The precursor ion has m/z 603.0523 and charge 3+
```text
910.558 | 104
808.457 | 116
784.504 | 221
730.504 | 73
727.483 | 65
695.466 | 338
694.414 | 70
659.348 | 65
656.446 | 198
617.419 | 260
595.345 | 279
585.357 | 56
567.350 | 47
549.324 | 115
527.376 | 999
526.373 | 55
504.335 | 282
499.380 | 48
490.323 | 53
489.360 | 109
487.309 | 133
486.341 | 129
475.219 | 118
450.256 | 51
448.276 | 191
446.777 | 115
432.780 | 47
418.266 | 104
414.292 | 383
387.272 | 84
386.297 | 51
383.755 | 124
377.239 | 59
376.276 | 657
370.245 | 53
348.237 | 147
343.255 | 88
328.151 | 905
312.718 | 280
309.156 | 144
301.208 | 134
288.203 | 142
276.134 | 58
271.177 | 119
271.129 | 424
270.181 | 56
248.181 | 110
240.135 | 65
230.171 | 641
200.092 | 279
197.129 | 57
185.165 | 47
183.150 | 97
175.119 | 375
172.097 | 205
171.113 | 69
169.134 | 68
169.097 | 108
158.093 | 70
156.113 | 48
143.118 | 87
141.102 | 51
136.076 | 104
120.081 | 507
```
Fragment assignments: y1+ +R 175.119, y2+ +L 288.203, y3+ +V 387.272, y4+ +V 486.341, y6+ +GL 656.446, y7+ +A 727.483, y8+ +G 784.504, b1+ +(tmt)-A 301.208, b2+ +L 414.292, b3+ +L 527.376, b5+ +PA 695.466, b8+ +ASG 910.558, y1-NH3+ 158.093, y2-NH3+ 271.177, y3-NH3+ 370.245, a2+ 386.297, a3+ 499.380, int. PAA 240.135, int. GLV 270.181, whole tag 230.171
Match: (tmt)-ALLPAASGLGAGLVVLR
Probability correct: 0.99
Lower-ranked matches: n/a
Mods: a TMT 6/10/11-plex tag on the N-terminus
Chemical formula: C80[13C]4H148N21[15N]O21
Calculated mass: 1806.1294 Da
Mass error: +3.1 ppm
Matched intensity: 38%
Neutral mass: 1806.135 Da
Residues the ladder does not order: P4-A5, A6-G8, G12-L13

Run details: Species: Emiliania huxleyi. Proteins were digested with trypsin. Instrument = Q Exactive HF; fragmentation = HCD.